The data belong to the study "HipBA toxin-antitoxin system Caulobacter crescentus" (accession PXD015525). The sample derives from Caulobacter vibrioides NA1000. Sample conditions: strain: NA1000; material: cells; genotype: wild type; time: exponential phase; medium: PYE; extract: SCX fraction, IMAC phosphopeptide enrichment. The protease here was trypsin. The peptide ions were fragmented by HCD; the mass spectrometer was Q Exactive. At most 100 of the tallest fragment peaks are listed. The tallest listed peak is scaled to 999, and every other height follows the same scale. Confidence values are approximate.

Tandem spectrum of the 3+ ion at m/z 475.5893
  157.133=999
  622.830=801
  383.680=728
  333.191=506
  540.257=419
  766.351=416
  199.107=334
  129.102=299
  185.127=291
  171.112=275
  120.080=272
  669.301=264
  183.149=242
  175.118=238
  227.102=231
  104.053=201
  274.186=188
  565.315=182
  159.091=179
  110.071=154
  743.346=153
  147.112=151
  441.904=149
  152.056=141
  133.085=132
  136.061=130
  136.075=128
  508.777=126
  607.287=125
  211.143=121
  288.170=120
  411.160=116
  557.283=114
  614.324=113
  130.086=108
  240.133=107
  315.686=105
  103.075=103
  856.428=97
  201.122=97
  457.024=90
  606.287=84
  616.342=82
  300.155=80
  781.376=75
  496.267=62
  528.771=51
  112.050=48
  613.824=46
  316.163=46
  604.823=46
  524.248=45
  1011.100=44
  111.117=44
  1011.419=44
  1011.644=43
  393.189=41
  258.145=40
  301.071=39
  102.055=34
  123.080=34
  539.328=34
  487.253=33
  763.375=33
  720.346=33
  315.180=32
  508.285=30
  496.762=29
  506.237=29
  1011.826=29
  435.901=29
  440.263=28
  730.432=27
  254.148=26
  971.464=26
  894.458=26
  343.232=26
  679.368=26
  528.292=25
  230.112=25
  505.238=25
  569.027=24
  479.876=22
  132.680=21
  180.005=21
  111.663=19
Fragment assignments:
147.112 y1
333.191 y2
505.238 y4
606.287 y5
743.346 y6
856.428 y7
528.771 y9^2
557.283 y10^2
613.824 y11^2
441.904 y12^3
199.107 b2
129.102 y1-H2O
130.086 y1-NH3
315.180 y2-H2O
316.163 y2-NH3
604.823 y11-H2O^2
171.112 a2
240.133 internal GTV-H2O
258.145 internal GTV
411.160 internal HTGD
110.071 immonium H
159.091 immonium W
Sequences that fit: {"TPLGTVLHTGDWK": 0.99}
Modified residues: none
Molecular formula: C65H101N17O19
Calculated monoisotopic mass: 1423.7460 Da
Precursor mass error: +0.1 ppm
Intensity explained: 27%
Bond coverage: 10 of 12
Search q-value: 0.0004
Protein's organism: Caulobacter vibrioides
Measured neutral mass: 1423.746 Da
Order taken from the database: T5-V6, G10-D11
Further peaks fit a co-eluting peptide: ALPEFSMR (2+, m/z 475.74): y1 175.118, b2 185.127, y3 393.189, y4 540.257, y5 669.301, y6 766.351